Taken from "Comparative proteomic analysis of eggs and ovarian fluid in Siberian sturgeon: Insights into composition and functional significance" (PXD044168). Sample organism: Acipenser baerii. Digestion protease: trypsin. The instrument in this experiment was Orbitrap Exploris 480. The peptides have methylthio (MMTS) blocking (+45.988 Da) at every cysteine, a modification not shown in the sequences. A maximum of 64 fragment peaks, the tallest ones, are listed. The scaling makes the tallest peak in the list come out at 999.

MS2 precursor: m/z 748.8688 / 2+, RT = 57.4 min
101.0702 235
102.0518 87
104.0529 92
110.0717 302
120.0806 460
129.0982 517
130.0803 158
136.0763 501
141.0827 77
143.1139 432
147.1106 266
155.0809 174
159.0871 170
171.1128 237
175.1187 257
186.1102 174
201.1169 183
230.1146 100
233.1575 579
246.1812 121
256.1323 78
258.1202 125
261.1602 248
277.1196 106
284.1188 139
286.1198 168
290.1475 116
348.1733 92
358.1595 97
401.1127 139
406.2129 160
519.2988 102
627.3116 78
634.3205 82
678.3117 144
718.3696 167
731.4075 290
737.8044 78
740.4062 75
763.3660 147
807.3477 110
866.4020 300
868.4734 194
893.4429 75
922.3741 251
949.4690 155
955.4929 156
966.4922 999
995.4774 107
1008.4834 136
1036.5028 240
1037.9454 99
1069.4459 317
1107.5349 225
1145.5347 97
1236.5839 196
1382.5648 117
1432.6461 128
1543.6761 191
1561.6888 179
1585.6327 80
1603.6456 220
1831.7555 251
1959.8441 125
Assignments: {"F immonium": 120.08, "y1": 147.11, "b2": 261.16, "y9": 1036.50, "Q immonium": 101.07, "y10": 1107.53, "y11": 1236.58, "y3": 406.21, "y8": 949.47, "y6": 763.37, "y4": 519.30, "M immonium": 104.05, "y5": 634.32}
What it could be:
1) LFEASSVEDIMQK | 0.99
Mods: none
Precursor error: +0.1 ppm
Share of listed intensity explained: 21%
Bonds covered: 9 of 12
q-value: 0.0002
Order taken from the database: L1-F2, S6-V7, M11-Q12